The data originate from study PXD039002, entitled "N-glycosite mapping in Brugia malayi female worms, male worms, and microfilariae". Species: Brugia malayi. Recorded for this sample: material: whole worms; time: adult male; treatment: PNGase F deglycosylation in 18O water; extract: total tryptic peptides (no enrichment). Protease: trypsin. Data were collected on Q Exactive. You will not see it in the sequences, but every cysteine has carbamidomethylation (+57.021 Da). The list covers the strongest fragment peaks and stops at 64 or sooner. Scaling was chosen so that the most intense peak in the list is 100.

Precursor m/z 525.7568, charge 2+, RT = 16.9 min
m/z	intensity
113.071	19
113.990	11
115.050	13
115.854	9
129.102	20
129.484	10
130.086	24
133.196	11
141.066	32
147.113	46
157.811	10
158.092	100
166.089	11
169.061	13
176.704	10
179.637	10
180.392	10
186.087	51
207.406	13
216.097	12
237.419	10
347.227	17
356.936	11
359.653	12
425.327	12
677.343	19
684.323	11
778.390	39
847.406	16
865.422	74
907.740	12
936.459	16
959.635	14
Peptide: NASTSQDSLK, probability 99%
Modifications: none
Calculated monoisotopic mass: 1049.4989 Da
Precursor mass error: +0.1 ppm
Share of listed intensity explained: 64%
Backbone bonds with an ion: 6 of 9
Explained peaks: {"y1": 147.113, "y3": 347.227, "y6": 677.343, "y7": 778.390, "y8": 865.422, "y9": 936.459, "b2": 186.087, "y1-18": 129.102, "y1-17": 130.086, "y8-18": 847.406, "b2-17": 169.061, "a2": 158.092, "SQ internal": 216.097}